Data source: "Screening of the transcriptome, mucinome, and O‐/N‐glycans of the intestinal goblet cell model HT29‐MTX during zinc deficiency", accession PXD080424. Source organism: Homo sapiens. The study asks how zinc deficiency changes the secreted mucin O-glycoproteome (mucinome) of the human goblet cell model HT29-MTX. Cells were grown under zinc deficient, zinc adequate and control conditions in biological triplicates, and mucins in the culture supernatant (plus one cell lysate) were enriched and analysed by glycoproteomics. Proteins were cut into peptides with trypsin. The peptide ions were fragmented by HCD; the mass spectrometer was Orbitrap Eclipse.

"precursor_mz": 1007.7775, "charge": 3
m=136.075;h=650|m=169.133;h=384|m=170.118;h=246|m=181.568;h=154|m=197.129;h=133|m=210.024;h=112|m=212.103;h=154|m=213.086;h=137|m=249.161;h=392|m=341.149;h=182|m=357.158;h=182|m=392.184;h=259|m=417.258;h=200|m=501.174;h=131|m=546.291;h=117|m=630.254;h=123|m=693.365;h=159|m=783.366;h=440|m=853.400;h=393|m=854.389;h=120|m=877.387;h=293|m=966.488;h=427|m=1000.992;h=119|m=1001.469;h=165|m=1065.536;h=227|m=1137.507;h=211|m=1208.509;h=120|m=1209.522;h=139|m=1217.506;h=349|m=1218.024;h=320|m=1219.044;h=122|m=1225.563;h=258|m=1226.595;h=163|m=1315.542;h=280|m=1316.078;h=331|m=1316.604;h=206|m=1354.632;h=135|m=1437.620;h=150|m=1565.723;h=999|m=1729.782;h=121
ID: IYDPVC(+57.02)GTDGNTYPNEC(+57.02)VLC(+57.02)FENRK
Certainty: 99%
Modifications: carbamidomethylation on C6, carbamidomethylation on C17 and carbamidomethylation on C20; Formula: C128H193N35O44S3; Intensity explained: 72%; Bond coverage: 12 of 24; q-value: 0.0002; Residues whose order the peaks leave open: I1-D3, P4-V5, G7-Y13, P14-N15, N23-K25
Annotation: 136.075 (immonium Y), 169.133 (int. PV-CO), 197.129 (int. PV), 212.103 (int. PN), 213.086 (int. DP), 249.161 (a2), 341.149 (int. PNE), 357.158 (int. PVC(+57.02)), 392.184 (b3), 417.258 (y3), 501.174 (int. PNEC(+57.02)), 546.291 (y4), 630.254 (int. PVC(+57.02)GTD), 693.365 (y5), 783.366 (y12^2+), 853.400 (y6), 877.387 (y22^3+), 966.488 (y7), 1065.536 (y8), 1137.507 (y19^2+), 1208.509 (y20-H2O^2+), 1217.506 (y20^2+), 1225.563 (y9), 1354.632 (y10), 1565.723 (y12)